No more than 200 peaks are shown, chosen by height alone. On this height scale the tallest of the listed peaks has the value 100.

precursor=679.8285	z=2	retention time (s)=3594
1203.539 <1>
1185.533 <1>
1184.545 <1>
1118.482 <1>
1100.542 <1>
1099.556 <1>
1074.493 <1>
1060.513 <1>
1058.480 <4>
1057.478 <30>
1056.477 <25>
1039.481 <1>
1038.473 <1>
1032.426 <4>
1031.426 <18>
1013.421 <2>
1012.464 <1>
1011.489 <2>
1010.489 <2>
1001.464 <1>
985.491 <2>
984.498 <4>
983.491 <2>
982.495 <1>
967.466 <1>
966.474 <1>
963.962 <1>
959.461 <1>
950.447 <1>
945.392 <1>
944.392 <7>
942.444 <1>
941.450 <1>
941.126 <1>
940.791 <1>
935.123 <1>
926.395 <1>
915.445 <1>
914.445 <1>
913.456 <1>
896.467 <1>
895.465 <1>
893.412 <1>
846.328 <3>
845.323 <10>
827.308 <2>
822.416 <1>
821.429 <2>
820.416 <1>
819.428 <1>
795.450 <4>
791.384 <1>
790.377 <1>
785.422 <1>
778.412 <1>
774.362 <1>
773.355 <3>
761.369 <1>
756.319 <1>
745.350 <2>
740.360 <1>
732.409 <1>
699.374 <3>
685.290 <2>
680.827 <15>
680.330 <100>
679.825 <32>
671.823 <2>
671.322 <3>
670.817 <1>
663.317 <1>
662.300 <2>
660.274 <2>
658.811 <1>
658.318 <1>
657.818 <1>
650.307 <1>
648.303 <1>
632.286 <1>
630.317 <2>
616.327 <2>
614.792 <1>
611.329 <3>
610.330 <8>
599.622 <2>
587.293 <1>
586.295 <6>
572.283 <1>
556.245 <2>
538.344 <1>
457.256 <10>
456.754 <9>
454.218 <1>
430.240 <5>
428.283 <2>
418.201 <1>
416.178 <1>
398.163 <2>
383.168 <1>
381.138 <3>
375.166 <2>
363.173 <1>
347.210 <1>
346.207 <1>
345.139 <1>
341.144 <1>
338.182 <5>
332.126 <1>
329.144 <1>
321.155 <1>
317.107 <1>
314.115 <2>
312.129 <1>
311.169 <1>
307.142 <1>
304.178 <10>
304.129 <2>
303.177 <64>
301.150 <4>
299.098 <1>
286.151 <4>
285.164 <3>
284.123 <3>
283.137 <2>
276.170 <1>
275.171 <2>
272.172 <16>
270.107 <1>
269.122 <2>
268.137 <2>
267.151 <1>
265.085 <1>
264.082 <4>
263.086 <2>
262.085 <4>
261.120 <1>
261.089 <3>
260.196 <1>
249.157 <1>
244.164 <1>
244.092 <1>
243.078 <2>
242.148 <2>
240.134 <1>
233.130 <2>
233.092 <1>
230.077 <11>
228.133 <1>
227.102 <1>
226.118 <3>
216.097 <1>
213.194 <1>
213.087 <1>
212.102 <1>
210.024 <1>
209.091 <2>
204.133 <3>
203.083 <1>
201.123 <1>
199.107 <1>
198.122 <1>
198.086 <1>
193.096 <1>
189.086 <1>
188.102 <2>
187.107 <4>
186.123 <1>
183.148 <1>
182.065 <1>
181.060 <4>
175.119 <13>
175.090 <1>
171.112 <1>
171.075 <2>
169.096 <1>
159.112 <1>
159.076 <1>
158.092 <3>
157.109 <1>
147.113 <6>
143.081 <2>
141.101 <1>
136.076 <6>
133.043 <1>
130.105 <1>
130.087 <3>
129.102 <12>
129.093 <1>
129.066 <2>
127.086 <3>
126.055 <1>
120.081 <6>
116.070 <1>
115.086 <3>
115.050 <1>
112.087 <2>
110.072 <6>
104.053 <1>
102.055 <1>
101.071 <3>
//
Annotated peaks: 175.119 -> y1 +R; 303.177 -> y2 +Q; 418.201 -> y3 +D; 586.295 -> y5 +PA; 699.374 -> y6 +L; 456.754 -> y8²⁺ +GR; 261.089 -> b2 +[Formyl]-MT; 332.126 -> b3 +A; 660.274 -> b6 +DGR; 773.355 -> b7 +L; 941.450 -> b9 +PA; 1056.477 -> b10 +D; 1184.545 -> b11 +Q; 157.109 -> y1-H2O; 158.092 -> y1-NH3; 285.164 -> y2-H2O; 286.151 -> y2-NH3; 895.465 -> y8-NH3; 243.078 -> b2-H2O; 314.115 -> b3-H2O; 1038.473 -> b10-H2O; 233.092 -> a2; 304.129 -> a3; 632.286 -> a6; 913.456 -> a9; 670.817 -> precursor-H2O²⁺; 679.825 -> precursor²⁺; 244.092 -> int. ADG; 284.123 -> int. PAD; 345.139 -> int. TADG; 101.071 -> Q immonium; 104.053 -> M immonium; 112.087 -> R-NH3 immonium; 304.178 -> y2 13C; 457.256 -> y8²⁺ 13C; 587.293 -> y5 13C; 774.362 -> b7 13C; 896.467 -> y8-NH3 13C; 1039.481 -> b10-H2O 13C; 1057.478 -> b10 13C; 1058.480 -> b10 13C2
Peptide matches:
- [Formyl]-MTADGRLPADQR (65%)
- MT[Formyl]ADGRLPADQR (20%)
The doubt is over which residue is modified.
Neutral mass: 1357.642 Da

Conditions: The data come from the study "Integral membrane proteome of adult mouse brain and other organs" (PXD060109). Taxon: Mus musculus. Recorded for this sample: genotype: wild type; material: skeletal muscle; extract: integral membrane fraction (carbonate-extracted); time: adult. Protease: trypsin.